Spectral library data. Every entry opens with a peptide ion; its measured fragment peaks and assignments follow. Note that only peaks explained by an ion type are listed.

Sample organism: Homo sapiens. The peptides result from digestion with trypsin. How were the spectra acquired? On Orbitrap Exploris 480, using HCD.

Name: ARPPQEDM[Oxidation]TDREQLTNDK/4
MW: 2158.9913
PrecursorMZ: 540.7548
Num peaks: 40
129.102 20 y1-H2O
130.086 14 y1-NH3
147.113 25 y1
195.113 7 int PP
211.119 97 b2-NH3
228.145 100 b2
262.140 14 y2
275.658 30 b5(2+)
323.171 14 int PPQ
325.198 47 b3
340.180 7 b6(2+)
376.183 13 y3
397.693 7 b7(2+)
452.214 5 int PPQE
477.230 28 y4
502.261 9 y8(2+)
522.315 8 a5
536.503 6 prec-NH3(4+)
550.309 45 b5
559.775 33 y9(2+)
567.241 22 int PPQED
590.314 14 y5
601.294 10 y10-H2O(2+)
610.299 64 y10(2+)
644.958 35 y16(3+)
645.292 52 y16(3+) 13C
651.817 18 y11-CH4SO(2+)
674.812 7 y11-H2O(2+)
679.352 16 b6
683.817 42 y11(2+)
709.332 16 y12-CH4SO(2+)
709.833 17 y12-CH4SO(2+) 13C
732.327 10 y12-H2O(2+)
741.330 44 y12(2+)
773.850 14 y13-CH4SO(2+)
774.354 14 y13-CH4SO(2+) 13C
777.353 6 b7-NH3
794.377 13 b7
796.845 26 y13-H2O(2+)
805.852 53 y13(2+)
Posterior probability: 99%

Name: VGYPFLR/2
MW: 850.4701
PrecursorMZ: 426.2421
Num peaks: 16
129.102 4 a2
136.076 100 imm Y
157.097 8 b2
175.119 7 y1
217.133 2 int PF-CO
245.128 3 int PF
266.665 31 y4(2+)
271.176 2 y2-NH3
288.203 3 y2
320.160 3 b3
348.197 8 y5(2+)
435.271 9 y3
515.297 6 y4-NH3
532.324 98 y4
695.387 14 y5
752.408 53 y6
Posterior probability: 99%